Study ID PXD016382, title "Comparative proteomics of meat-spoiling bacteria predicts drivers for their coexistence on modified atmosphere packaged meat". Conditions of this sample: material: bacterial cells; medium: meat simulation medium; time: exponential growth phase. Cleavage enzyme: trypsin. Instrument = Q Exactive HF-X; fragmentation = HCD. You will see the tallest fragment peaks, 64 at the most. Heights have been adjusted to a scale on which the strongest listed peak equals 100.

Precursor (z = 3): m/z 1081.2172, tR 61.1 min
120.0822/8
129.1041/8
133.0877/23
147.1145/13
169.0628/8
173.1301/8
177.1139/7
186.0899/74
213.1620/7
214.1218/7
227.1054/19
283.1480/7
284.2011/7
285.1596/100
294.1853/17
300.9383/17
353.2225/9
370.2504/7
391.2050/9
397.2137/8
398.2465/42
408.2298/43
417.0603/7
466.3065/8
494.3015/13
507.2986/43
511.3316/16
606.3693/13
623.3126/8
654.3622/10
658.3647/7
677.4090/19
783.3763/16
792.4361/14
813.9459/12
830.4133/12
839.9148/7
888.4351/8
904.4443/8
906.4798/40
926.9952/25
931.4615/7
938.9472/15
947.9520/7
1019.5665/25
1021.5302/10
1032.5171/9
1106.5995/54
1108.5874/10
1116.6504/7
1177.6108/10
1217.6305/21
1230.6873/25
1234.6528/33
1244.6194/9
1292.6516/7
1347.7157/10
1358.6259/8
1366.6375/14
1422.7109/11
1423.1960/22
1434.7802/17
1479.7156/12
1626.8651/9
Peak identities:
147.11 y1 +K
294.19 y2 +F
408.23 y3 +N
507.30 y4 +V
606.37 y5 +V
677.41 y6 +A
792.44 y7 +D
906.48 y8 +N
1019.57 y9 +L
1106.60 y10 +S
1234.65 y11 +Q
1434.78 y13 +SI
1177.61 y21²⁺
1292.65 y23²⁺ +DD
1422.71 y25²⁺ +LM(ox)
186.09 b2 +AN
285.16 b3 +V
398.25 b4 +L
511.33 b5 +L
658.36 b6 +M(ox)
888.44 b8 +DD
783.38 b14²⁺
839.91 b15²⁺ +L
904.44 b16²⁺ +E
947.95 b17²⁺ +S
129.10 y1-H2O
391.21 y3-NH3
1217.63 y11-NH3
169.06 b2-NH3
494.30 b5-NH3
938.95 b17-H2O²⁺
370.25 a4
213.16 int(VL)
214.12 int(NV)
120.08 Imm-F
Best candidate: ANVLLM(ox)DDPTNHLDLESIQSLNDAVVNFK - 99%
Modified residues: oxidation on M6 | Bond coverage: 21 of 28 | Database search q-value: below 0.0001 | Measured neutral mass: 3240.630 Da | Order not shown by the fragments: A1-N2, P9-D14